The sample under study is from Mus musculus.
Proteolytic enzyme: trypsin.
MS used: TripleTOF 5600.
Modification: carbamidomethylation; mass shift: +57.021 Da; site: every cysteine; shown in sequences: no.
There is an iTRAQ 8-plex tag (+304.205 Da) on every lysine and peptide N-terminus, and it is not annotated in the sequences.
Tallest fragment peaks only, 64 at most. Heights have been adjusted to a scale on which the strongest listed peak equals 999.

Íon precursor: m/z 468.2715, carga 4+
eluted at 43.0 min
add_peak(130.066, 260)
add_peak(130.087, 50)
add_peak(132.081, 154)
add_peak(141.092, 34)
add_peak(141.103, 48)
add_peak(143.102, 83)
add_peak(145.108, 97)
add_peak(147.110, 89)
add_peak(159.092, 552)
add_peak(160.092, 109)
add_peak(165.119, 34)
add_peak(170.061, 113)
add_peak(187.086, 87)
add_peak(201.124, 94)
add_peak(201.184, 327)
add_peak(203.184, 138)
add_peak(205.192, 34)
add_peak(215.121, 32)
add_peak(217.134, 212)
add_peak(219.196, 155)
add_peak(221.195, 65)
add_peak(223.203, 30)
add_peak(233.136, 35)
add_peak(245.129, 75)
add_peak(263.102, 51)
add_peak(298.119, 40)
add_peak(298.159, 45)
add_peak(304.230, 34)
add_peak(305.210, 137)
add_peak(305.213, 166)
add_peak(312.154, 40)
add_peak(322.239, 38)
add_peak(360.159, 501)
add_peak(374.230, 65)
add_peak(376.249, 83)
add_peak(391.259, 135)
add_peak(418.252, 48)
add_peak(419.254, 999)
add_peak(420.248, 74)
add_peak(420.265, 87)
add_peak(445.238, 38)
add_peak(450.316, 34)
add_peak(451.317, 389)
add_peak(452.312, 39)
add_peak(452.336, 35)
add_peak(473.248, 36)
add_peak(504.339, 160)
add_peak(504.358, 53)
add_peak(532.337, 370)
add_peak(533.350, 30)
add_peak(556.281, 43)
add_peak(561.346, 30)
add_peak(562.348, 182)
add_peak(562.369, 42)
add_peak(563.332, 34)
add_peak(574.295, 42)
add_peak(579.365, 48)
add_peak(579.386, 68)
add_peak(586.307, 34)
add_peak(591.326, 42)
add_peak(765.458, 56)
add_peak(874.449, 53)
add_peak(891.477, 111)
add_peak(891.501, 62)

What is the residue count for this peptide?
The peptide has 10 residues.

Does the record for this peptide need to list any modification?
Nope.

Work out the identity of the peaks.
159.092 = immonium W, 217.134 = PF-CO internal, 245.129 = PF internal, 263.102 = FD internal, 305.210 = tag ion, 391.259 = a1, 419.254 = b1, 451.317 = y1, 504.339 = a2, 532.337 = b2, 562.348 = y2-NH3, 579.386 = y2, 765.458 = y3, 874.449 = b5-NH3, 891.477 = b5

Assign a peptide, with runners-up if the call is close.
NLPFDLTWQK (confidence 99%)

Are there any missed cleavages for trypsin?
The peptide contains none.

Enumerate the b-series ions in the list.
b1, b2 and b5.

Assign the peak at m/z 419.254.
m/z 419.254 = b1; the first residue (N), charge 1+.

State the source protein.
Myelin expression factor 2 (Myef2, Q8C854), residues 520 to 529.